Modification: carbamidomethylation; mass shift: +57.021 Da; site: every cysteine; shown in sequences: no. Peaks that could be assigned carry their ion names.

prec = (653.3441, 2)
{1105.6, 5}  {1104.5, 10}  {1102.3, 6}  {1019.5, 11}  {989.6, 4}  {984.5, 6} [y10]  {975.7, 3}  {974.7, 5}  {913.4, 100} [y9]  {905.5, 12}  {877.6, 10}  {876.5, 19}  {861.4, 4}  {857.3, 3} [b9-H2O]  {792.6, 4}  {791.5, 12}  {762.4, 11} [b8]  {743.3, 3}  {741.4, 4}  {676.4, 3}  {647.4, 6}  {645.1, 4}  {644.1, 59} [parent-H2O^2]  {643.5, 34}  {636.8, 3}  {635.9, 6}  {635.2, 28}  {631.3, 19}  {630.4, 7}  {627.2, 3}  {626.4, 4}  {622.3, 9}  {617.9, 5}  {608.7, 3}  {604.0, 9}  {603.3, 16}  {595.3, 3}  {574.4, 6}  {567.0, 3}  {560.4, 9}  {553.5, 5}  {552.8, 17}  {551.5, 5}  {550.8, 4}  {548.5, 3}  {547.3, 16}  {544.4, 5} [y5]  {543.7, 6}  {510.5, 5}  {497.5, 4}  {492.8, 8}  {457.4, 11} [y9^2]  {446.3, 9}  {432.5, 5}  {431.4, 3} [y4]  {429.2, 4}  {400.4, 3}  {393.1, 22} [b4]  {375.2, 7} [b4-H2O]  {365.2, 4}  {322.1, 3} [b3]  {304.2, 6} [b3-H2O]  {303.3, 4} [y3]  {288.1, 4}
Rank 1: GTYAPSANIQVGK (99%)
Modifications: none
Theoretical neutral mass: 1304.6725 Da
Error: +0.9 ppm
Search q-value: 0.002
Measured neutral mass: 1304.674 Da
Specificity: one end was not made by the enzyme
Stretches of unproven order: G1-Y3, P5-N8, V11-K13

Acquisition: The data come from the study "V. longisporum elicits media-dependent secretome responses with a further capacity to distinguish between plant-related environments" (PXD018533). Material from Verticillium longisporum was analysed. Experimental condition: strain: Vl43; material: culture supernatant (exoproteome); medium: simulated xylem medium; time: 4 days in test medium after 4 days pre-culture. Enzyme: trypsin. MS/MS on LTQ Orbitrap Velos, fragmentation by CID. Fragment m/z values are accurate only to about 0.5.